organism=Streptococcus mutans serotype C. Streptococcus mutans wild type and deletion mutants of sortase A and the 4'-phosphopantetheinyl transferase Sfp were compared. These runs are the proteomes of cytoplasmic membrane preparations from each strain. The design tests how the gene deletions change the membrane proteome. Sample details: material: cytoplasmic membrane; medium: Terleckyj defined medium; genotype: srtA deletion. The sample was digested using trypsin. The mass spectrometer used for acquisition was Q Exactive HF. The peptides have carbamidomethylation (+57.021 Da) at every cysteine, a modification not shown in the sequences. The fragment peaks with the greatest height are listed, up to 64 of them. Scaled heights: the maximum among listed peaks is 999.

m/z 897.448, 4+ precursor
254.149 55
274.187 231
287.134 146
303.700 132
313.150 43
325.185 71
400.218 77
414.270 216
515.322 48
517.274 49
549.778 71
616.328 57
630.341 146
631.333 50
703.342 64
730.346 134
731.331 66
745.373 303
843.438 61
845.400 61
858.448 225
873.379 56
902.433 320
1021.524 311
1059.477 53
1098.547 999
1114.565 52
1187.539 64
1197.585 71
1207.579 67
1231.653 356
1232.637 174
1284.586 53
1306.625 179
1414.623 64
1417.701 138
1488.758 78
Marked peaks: y4 414.270, y5 515.322, y6 630.341, y7 745.373, y8 858.448, y9 1021.524, y11 1231.653, y11^2 616.328, y13 1417.701, y14 1488.758, b3 287.134, b4 400.218, b8 873.379, b9 1059.477, b10 1187.539, y16-17^2 843.438, a8 845.400
Matches:
- TGQLTEQDWQNITLAQGTLADAPIYIDDTPGIK	probable
PTMs: none | Calculated monoisotopic mass: 3585.7839 Da | Matched intensity: 45% | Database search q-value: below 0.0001 | From protein: Replicative DNA helicase (dnaB, A0AAX1K1S2) | Taxon: Streptococcus mutans | Observed mass: 3585.763 Da